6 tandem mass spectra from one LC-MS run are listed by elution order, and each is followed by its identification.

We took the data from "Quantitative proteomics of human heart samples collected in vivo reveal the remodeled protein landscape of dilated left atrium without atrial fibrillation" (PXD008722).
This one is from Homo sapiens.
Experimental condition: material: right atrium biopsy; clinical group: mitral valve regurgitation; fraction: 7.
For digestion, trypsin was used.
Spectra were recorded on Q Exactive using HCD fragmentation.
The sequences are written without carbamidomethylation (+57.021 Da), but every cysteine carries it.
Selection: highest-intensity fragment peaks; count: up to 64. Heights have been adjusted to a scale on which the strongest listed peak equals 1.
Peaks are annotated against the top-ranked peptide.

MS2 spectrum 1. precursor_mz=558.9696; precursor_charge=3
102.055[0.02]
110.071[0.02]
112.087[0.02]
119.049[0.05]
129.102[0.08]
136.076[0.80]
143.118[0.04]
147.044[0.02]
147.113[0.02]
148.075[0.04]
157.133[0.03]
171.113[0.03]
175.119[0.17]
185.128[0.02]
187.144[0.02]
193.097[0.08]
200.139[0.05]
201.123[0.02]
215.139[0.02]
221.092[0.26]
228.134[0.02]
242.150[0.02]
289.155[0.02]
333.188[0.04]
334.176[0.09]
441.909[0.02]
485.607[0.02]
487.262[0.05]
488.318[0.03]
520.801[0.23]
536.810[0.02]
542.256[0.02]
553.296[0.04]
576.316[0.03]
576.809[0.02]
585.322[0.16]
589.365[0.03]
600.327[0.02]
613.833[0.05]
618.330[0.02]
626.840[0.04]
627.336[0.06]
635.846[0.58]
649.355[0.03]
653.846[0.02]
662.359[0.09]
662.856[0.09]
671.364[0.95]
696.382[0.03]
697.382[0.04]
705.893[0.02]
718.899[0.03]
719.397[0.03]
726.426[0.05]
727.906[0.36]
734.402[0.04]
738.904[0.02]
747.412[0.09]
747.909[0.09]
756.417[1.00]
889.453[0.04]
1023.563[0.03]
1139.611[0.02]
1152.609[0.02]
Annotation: 175.119 -> y1 +R; 488.318 -> y4 +LTV; 589.365 -> y5 +T; 726.426 -> y6 +H; 520.801 -> y9²⁺ +GTR; 585.322 -> y10²⁺ +E; 635.846 -> y11²⁺ +T; 671.364 -> y12²⁺ +A; 727.906 -> y13²⁺ +L; 485.607 -> y13³⁺; 756.417 -> y14²⁺ +G; 221.092 -> b2 +YG; 334.176 -> b3 +L; 1023.563 -> y9-NH3; 1152.609 -> y10-NH3; 576.316 -> y10-H2O²⁺; 576.809 -> y10-NH3²⁺; 626.840 -> y11-H2O²⁺; 627.336 -> y11-NH3²⁺; 662.359 -> y12-H2O²⁺; 662.856 -> y12-NH3²⁺; 718.899 -> y13-H2O²⁺; 719.397 -> y13-NH3²⁺; 747.412 -> y14-H2O²⁺; 747.909 -> y14-NH3²⁺; 193.097 -> a2; 553.296 -> prec-NH3³⁺; 143.118 -> GL-CO internal; 157.133 -> LA-CO internal; 171.113 -> GL internal; 185.128 -> LA internal; 187.144 -> TL-CO internal; 201.123 -> TV internal; 215.139 -> TL internal; 242.150 -> GLA internal; 102.055 -> E immonium; 110.071 -> H immonium; 112.087 -> R-NH3 immonium; 136.076 -> Y immonium
ID: YGLATEGTRHTLTVR
Est. probability: 0.99
Error: +1.2 ppm | Bonds covered: 10 of 14

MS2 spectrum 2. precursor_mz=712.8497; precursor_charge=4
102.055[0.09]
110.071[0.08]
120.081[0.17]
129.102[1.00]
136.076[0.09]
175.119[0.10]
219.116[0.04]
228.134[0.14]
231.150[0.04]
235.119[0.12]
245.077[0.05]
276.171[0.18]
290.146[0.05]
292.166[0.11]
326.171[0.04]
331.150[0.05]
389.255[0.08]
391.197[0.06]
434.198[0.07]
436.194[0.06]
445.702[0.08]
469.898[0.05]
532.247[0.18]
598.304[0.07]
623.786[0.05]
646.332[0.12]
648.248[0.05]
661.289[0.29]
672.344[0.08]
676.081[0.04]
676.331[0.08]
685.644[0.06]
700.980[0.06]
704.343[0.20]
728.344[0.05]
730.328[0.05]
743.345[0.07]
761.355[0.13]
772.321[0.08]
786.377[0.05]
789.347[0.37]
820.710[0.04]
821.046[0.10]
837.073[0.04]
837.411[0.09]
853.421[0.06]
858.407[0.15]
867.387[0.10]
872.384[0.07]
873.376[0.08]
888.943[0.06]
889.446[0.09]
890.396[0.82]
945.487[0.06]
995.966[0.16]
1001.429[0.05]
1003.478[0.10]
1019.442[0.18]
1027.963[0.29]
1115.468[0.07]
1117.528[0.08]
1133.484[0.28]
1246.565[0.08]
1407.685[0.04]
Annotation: 730.328 -> y6; 867.387 -> y7 +H; 434.198 -> y7²⁺; 598.304 -> y10²⁺ +LSK; 1407.685 -> y12 +PD; 704.343 -> y12²⁺; 469.898 -> y12³⁺; 1027.963 -> y17²⁺; 685.644 -> y17³⁺; 728.344 -> y18³⁺ +K; 820.710 -> y20³⁺ +NY; 858.407 -> y21³⁺ +L; 676.081 -> y22⁴⁺ +K; 276.171 -> b2 +FK; 389.255 -> b3 +L; 129.102 -> y1-H2O; 672.344 -> y12-CH4SO²⁺; 995.966 -> y17-CH4SO²⁺; 1019.442 -> y17-NH3²⁺; 326.171 -> PDL internal; 391.197 -> LNY internal; 648.248 -> PEEEY internal; 102.055 -> E immonium; 110.071 -> H immonium; 120.081 -> F immonium; 136.076 -> Y immonium; 676.331 -> y22⁴⁺+i; 821.046 -> y20³⁺+i
ID: FKLNYKPEEEYPDLSKHNNHM[+15.9949]AK
Est. probability: 0.90
Error: +1.6 ppm | Bonds covered: 9 of 22

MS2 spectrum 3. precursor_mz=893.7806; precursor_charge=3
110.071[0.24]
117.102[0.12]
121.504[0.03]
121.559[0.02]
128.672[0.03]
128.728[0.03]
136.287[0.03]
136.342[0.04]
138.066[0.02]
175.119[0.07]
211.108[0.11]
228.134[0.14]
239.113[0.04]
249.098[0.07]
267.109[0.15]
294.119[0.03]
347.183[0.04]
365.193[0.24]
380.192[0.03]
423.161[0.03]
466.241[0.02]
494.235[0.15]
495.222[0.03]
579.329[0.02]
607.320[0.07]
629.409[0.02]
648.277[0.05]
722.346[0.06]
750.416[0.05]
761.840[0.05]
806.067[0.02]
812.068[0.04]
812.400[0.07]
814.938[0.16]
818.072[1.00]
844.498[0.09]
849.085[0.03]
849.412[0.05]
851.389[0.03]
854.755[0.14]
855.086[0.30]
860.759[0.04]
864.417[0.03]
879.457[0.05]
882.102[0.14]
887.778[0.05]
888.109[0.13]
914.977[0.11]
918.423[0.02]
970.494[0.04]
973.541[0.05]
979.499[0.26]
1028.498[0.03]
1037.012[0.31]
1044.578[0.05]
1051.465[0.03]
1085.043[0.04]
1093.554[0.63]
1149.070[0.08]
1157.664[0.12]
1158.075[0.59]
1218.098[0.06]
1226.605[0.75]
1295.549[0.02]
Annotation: 175.119 -> y1 +R; 629.409 -> y5; 844.498 -> y7 +SQ; 973.541 -> y8 +E; 1044.578 -> y9 +A; 1157.664 -> y10 +I; 579.329 -> y10²⁺; 750.416 -> y13²⁺ +RAD; 814.938 -> y14²⁺ +E; 879.457 -> y15²⁺ +E; 914.977 -> y16²⁺ +A; 979.499 -> y17²⁺ +E; 1037.012 -> y18²⁺ +D; 1093.554 -> y19²⁺ +L; 1158.075 -> y20²⁺ +E; 1226.605 -> y21²⁺ +H; 818.072 -> y21³⁺; 860.759 -> y22³⁺ +Q; 228.134 -> b2 +VQ; 365.193 -> b3 +H; 494.235 -> b4 +E; 607.320 -> b5 +L; 722.346 -> b6 +D; 851.389 -> b7 +E; 1051.465 -> b9 +AE; 761.840 -> b13²⁺; 918.423 -> b16²⁺ +IAE; 970.494 -> y17-H2O²⁺; 1028.498 -> y18-NH3²⁺; 1085.043 -> y19-NH3²⁺; 1149.070 -> y20-H2O²⁺; 1218.098 -> y21-NH3²⁺; 211.108 -> b2-NH3; 347.183 -> b3-H2O; 466.241 -> a4; 887.778 -> prec-H2O³⁺; 888.109 -> prec-NH3³⁺; 239.113 -> HE-CO internal; 249.098 -> HE-H2O internal; 267.109 -> HE internal; 380.192 -> HEL internal; 495.222 -> HELD internal; 110.071 -> H immonium
ID: VQHELDEAEERADIAESQVNKLR
Est. probability: 0.99
Error: -2.2 ppm | Bonds covered: 16 of 22

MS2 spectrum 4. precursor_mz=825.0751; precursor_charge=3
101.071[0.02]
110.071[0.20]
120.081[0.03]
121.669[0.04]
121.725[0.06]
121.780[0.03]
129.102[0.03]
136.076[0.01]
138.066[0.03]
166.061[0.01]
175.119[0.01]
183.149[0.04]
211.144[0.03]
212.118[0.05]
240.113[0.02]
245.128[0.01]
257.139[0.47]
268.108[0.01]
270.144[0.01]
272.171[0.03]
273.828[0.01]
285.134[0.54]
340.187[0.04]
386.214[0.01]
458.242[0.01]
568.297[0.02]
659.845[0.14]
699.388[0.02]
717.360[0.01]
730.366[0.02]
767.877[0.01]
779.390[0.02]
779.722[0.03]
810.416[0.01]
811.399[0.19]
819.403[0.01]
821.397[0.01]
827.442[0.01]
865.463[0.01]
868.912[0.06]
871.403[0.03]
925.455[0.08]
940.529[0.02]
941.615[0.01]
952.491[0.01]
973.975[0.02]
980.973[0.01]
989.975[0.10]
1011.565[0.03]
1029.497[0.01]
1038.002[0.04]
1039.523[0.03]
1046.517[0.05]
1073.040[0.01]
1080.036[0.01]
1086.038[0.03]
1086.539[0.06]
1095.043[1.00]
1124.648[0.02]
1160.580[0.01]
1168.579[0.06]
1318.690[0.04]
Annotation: 175.119 -> y1 +R; 272.171 -> y2 +P; 386.214 -> y3 +N; 1318.690 -> y12; 659.845 -> y12²⁺; 717.360 -> y13²⁺ +D; 767.877 -> y14²⁺ +T; 811.399 -> y15²⁺ +S; 868.912 -> y16²⁺ +D; 925.455 -> y17²⁺ +I; 989.975 -> y18²⁺ +E; 1046.517 -> y19²⁺ +I; 1095.043 -> y20²⁺ +P; 730.366 -> y20³⁺; 1168.579 -> y21²⁺ +F; 779.390 -> y21³⁺; 285.134 -> b2 +HF; 865.463 -> y8-NH3; 952.491 -> y9-NH3; 1039.523 -> y10-NH3; 980.973 -> y18-H2O²⁺; 1038.002 -> y19-NH3²⁺; 1086.038 -> y20-H2O²⁺; 1086.539 -> y20-NH3²⁺; 257.139 -> a2; 819.403 -> prec-NH3³⁺; 183.149 -> PI-CO internal; 211.144 -> PI internal; 245.128 -> FP internal; 340.187 -> PIE internal; 568.297 -> PIEID internal; 110.071 -> H immonium; 120.081 -> F immonium; 136.076 -> Y immonium; 779.722 -> y21³⁺+i
ID: HFPIEIDSTDYVSSGPSVRNPR
Est. probability: 0.99
Error: +0.0 ppm | Bonds covered: 13 of 21

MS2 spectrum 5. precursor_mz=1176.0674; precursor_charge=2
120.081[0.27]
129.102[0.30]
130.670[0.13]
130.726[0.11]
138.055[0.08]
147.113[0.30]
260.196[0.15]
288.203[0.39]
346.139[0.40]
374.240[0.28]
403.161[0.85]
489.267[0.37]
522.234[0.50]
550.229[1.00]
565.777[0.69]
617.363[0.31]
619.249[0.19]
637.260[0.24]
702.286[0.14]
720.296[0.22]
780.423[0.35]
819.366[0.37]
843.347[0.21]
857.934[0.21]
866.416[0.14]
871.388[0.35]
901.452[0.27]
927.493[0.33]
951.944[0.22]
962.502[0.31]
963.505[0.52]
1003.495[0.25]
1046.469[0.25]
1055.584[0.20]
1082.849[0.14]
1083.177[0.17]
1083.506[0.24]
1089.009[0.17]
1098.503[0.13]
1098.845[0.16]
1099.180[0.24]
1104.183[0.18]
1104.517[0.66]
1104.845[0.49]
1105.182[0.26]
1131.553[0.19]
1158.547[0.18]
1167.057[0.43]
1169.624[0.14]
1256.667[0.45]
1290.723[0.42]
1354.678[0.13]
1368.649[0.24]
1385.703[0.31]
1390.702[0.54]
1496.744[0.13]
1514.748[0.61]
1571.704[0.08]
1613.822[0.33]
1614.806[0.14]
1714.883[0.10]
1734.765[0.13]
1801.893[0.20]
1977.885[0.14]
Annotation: 147.113 -> y1 +K; 260.196 -> y2 +I; 374.240 -> y3 +N; 489.267 -> y4 +D; 617.363 -> y5 +K; 780.423 -> y6 +Y; 927.493 -> y7 +F; 1055.584 -> y8 +K; 1169.624 -> y9 +N; 1256.667 -> y10 +S; 1385.703 -> y11 +E; 1514.748 -> y12 +E; 1613.822 -> y13 +V; 857.934 -> y14²⁺ +T; 1801.893 -> y15 +S; 901.452 -> y15²⁺; 1003.495 -> y17²⁺ +GF; 346.139 -> b3 +[-17.0265]-QYA; 403.161 -> b4 +G; 550.229 -> b5 +F; 637.260 -> b6 +S; 1571.704 -> b14; 1734.765 -> b15 +Y; 1977.885 -> b17 +KD; 1046.469 -> b18²⁺ +N; 129.102 -> y1-H2O; 1496.744 -> y12-H2O; 619.249 -> b6-H2O; 720.296 -> b7-H2O; 819.366 -> b8-H2O; 522.234 -> a5; 1167.057 -> prec-H2O²⁺; 120.081 -> F immonium
ID: [-17.0265]-QYAGFSTVEESNKFYKDNIK
Est. probability: 0.99
Error: +3.6 ppm | Bonds covered: 17 of 19

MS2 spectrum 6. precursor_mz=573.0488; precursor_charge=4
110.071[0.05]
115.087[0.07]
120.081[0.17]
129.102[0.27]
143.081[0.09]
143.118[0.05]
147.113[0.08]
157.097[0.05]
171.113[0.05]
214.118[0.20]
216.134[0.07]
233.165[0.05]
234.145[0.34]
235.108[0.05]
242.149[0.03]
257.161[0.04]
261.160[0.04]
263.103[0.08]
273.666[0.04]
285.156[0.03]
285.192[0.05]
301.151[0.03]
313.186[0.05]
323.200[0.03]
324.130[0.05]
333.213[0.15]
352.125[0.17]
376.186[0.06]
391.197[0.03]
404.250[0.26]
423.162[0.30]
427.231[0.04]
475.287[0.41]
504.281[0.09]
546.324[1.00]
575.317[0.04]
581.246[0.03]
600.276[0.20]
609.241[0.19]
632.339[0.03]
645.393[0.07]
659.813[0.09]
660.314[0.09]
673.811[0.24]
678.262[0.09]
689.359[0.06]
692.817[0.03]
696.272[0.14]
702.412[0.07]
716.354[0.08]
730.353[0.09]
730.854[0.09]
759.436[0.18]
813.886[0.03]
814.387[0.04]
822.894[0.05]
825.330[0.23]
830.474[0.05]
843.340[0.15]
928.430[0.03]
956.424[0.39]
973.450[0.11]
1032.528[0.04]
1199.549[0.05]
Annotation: 147.113 -> y1 +K; 234.145 -> y2 +S; 333.213 -> y3 +V; 404.250 -> y4 +A; 475.287 -> y5 +A; 546.324 -> y6 +A; 273.666 -> y6²⁺; 645.393 -> y7 +V; 323.200 -> y7²⁺; 702.412 -> y8 +G; 759.436 -> y9 +G; 830.474 -> y10 +A; 352.125 -> b3 +[+42.0106]-GDH; 423.162 -> b4 +A; 609.241 -> b5 +W; 696.272 -> b6 +S; 843.340 -> b7 +F; 956.424 -> b8 +L; 1199.549 -> b10 +KD; 600.276 -> b10²⁺; 673.811 -> b11²⁺ +F; 730.353 -> b12²⁺ +L; 822.894 -> b15²⁺ +AGG; 129.102 -> y1-H2O; 216.134 -> y2-H2O; 678.262 -> b6-H2O; 825.330 -> b7-H2O; 813.886 -> b15-H2O²⁺; 814.387 -> b15-NH3²⁺; 324.130 -> a3; 581.246 -> a5; 928.430 -> a8; 115.087 -> AA-CO internal; 143.081 -> AA internal; 143.118 -> VA-CO internal; 157.097 -> GV internal; 171.113 -> VA internal; 214.118 -> GGV internal; 233.165 -> FL-CO internal; 235.108 -> SF internal; 242.149 -> LAG internal; 261.160 -> FL internal; 263.103 -> DF internal; 285.156 -> AGGV internal; 313.186 -> VAAA internal; 376.186 -> DFL internal; 391.197 -> KDF internal; 504.281 -> FLKD internal; 110.071 -> H immonium; 120.081 -> F immonium; 730.854 -> b12²⁺+i
ID: [+42.0106]-GDHAWSFLKDFLAGGVAAAVSK
Est. probability: 0.99
Error: +3.1 ppm | Bonds covered: 18 of 21